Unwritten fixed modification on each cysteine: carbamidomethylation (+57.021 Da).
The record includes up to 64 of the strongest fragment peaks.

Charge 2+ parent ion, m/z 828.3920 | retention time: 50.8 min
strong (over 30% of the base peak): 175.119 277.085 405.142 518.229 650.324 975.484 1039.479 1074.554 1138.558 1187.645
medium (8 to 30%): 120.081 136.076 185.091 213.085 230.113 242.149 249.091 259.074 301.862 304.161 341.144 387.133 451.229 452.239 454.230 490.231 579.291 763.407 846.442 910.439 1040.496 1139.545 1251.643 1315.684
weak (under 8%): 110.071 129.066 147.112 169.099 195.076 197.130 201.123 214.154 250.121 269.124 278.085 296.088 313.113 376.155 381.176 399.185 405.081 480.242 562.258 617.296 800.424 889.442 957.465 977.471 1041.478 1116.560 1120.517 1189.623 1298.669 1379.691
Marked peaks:
  175.119 y1 +R
  304.161 y2 +E
  451.229 y3 +F
  579.291 y4 +Q
  650.324 y5 +A
  763.407 y6 +L
  910.439 y7 +M(ox)
  1039.479 y8 +E
  1138.558 y9 +V
  1251.643 y10 +L
  1379.691 y11 +Q
  277.085 b2 +M(ox)E
  405.142 b3 +Q
  518.229 b4 +L
  617.296 b5 +V
  562.258 y4-NH3
  846.442 y7-CH4SO
  975.484 y8-CH4SO
  1074.554 y9-CH4SO
  1187.645 y10-CH4SO
  213.085 b2-CH4SO
  259.074 b2-H2O
  341.144 b3-CH4SO
  387.133 b3-H2O
  454.230 b4-CH4SO
  249.091 a2
  490.231 a4
  214.154 int(QL-CO)
  242.149 int(QL)
  376.155 int(VEM(ox))
  120.081 F immonium
Best match: M(ox)EQLVEM(ox)LAQFER, very strong, 99%
Calculated mass: 1654.7695 Da
Error: -0.0 ppm
Bonds covered: 11 of 12
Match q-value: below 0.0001
Observed mass: 1654.769 Da
Residues whose order the peaks leave open: M1-E2

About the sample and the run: Proteins were cut into peptides with trypsin. Tandem mass spectra were obtained on Q Exactive by means of HCD fragmentation.